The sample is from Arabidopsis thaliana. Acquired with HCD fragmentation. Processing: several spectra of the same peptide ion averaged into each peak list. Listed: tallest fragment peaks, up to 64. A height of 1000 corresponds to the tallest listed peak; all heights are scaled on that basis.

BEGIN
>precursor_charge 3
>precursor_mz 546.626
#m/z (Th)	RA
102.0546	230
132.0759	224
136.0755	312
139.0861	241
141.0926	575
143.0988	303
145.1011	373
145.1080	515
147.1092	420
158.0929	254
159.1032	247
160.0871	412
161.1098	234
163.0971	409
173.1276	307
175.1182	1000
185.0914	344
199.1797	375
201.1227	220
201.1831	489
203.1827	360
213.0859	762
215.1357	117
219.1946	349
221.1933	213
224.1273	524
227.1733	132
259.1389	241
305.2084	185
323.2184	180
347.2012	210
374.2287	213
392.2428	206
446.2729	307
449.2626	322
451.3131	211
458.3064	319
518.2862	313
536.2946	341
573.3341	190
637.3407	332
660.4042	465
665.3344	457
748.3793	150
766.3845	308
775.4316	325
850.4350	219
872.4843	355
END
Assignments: 102.0546 [E immonium]; 158.0929 [y1-NH3]; 175.1182 [y1]; 259.1389 [y2-NH3]; 305.2084 [tag ion]; 347.2012 [y3]; 392.2428 [b1]; 446.2729 [y4]; 449.2626 [b2]; 518.2862 [b3-H2O]; 536.2946 [b3]; 637.3407 [a4]; 660.4042 [y6]; 665.3344 [b4]; 748.3793 [b5-H2O]; 766.3845 [b5]; 775.4316 [y7]; 872.4843 [y8]
What it could be:
- [+304.2054]-SGSETPDLTVATR, probability 0.99
Mods: an iTRAQ 8-plex tag on the N-terminus
Molecular formula: C61[13C]7H116N19[15N]O26
Intensity explained: 38%
Cleavages seen: 10 of 12
From protein: Allene oxide synthase, chloroplastic (CYP74A, Q96242)
Residues: 34-46
Organism: Arabidopsis thaliana
Residues whose order the peaks leave open: L8-T9, A11-T12